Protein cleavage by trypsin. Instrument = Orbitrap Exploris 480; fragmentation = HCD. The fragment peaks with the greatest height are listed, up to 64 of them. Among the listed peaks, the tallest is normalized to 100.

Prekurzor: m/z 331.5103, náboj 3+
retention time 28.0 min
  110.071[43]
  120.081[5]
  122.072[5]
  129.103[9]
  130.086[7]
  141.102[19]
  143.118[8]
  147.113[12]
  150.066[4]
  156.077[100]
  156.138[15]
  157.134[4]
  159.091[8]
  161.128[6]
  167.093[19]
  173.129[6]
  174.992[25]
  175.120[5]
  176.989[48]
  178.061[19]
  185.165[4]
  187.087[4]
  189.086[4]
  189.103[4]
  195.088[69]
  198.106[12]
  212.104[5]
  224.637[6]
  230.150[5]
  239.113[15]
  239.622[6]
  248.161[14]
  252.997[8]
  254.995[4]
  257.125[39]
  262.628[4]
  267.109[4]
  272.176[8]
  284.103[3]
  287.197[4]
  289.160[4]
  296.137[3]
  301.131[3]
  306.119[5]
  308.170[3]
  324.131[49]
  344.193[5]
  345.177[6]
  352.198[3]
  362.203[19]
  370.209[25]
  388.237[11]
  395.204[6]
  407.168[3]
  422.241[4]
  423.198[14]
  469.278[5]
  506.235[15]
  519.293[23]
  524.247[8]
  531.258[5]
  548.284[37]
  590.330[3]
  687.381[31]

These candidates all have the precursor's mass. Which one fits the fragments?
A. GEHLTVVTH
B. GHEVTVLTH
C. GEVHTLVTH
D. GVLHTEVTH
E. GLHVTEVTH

B = GHEVTVLTH. For the b and y ions, the match counts are 3 for A, 10 for B, 7 for C, 2 for D and 3 for E.

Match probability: 99%
Annotated peaks:
156.077 → y1
257.125 → y2
370.209 → y3
469.278 → y4
195.088 → b2
324.131 → b3
423.198 → b4
212.104 → b4++
524.247 → b5
262.628 → b5++
239.113 → y2-H2O
352.198 → y3-H2O
306.119 → b3-H2O
506.235 → b5-H2O
167.093 → a2
296.137 → a3
395.204 → a4
267.109 → internal-HE
110.071 → Imm-H